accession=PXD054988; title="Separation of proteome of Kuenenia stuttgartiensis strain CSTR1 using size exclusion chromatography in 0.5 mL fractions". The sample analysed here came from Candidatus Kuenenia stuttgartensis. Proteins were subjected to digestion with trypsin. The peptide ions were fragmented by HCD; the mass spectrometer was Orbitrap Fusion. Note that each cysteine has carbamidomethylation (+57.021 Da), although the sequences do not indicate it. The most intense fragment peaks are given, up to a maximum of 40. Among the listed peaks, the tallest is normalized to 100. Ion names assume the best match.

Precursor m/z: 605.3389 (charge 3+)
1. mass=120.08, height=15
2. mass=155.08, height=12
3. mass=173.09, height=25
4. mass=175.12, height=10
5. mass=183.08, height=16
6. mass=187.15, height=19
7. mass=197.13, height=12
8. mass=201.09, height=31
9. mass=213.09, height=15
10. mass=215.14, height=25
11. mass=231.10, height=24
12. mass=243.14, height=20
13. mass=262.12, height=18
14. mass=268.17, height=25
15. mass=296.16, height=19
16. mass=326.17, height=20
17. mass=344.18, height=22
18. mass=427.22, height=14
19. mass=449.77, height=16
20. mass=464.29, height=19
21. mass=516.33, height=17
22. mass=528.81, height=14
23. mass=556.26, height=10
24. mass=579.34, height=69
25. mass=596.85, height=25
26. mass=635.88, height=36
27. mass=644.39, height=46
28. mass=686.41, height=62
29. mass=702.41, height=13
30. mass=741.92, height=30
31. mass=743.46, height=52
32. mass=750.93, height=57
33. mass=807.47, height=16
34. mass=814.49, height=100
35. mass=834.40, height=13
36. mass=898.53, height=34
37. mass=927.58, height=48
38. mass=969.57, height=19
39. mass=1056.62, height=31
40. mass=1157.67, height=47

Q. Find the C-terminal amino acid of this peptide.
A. R (arginine).

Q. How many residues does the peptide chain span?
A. It contains 16 residues.

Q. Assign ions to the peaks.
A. 175.12 = y1 +R, 516.33 = y4 +VNK, 644.39 = y5 +Q, 743.46 = y6 +V, 814.49 = y7 +A, 927.58 = y8 +I, 464.29 = y8++, 1056.62 = y9 +E, 528.81 = y9++, 1157.67 = y10 +T, 579.34 = y10++, 635.88 = y11++ +I, 686.41 = y12++ +T, 750.93 = y13++ +E, 807.47 = y14++ +I, 201.09 = b2 +EA, 741.92 = y13-H2O++, 183.08 = b2-H2O, 296.16 = b3-H2O, 173.09 = a2, 187.15 = int TI-CO, 197.13 = int TI-H2O, 213.09 = int ET-H2O, 215.14 = int TI, 231.10 = int ET, 243.14 = int IE, 326.17 = int IET-H2O, 344.18 = int IET

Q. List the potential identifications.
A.
#1 EAIETITEIAVQVNKR	99%